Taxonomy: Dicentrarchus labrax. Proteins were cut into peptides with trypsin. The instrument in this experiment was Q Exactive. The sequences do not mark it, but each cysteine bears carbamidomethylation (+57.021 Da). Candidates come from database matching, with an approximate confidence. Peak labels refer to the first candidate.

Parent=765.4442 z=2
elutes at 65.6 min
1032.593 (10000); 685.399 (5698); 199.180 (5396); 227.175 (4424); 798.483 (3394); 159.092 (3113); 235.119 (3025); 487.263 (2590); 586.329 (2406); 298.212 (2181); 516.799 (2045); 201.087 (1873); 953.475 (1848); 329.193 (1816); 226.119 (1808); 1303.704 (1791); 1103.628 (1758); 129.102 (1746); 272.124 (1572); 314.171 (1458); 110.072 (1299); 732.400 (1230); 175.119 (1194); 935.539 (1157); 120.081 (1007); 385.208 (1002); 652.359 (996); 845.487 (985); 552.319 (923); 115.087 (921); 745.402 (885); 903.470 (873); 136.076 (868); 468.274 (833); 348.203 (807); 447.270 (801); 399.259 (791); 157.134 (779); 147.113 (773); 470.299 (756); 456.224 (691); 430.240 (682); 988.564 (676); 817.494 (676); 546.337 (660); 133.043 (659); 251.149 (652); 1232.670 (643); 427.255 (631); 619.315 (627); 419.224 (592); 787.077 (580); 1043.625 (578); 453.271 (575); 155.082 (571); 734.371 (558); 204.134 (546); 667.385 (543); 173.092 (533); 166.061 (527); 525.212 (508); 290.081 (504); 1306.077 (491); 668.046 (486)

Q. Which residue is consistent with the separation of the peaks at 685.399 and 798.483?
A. They sit 113.084 apart, and that matches leucine or isoleucine (L/I) (residue mass 113.084).

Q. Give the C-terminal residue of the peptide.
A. R = arginine.

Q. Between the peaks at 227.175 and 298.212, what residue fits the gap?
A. The two peaks differ by 71.037; this matches alanine (A), residue mass 71.037.

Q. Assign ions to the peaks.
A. 1032.593 y10; 685.399 y7; 199.180 a2; 227.175 b2; 798.483 y8; 235.119 int(PH); 487.263 y5; 586.329 y6; 298.212 b3; 516.799 y10^2; 201.087 int(AE); 329.193 y3; 1303.704 y13; 1103.628 y11; 272.124 int(AEA); 314.171 int(LAE); 110.072 imm. H; 732.400 b7; 175.119 y1; 935.539 y9; 385.208 int(LAEA); 652.359 y13^2; 845.487 b8; 552.319 y11^2; 468.274 y9^2; 348.203 int(PHI); 447.270 int(PHIV); 399.259 a4; 430.240 y4; 817.494 a8; 546.337 int(PHIVV); 251.149 int(HI); 1232.670 y12; 427.255 b4; 1043.625 b10; 155.082 int(PG); 667.385 y7-18; 173.092 int(AE-28)

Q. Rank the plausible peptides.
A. LLAEAPHIVVGTPGR [99%]

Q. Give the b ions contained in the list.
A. b2, b3, b4, b7, b8 and b10.

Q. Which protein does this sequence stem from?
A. RNA helicase (LOC127349463, A0A8C4EDY4), residues 192 to 206.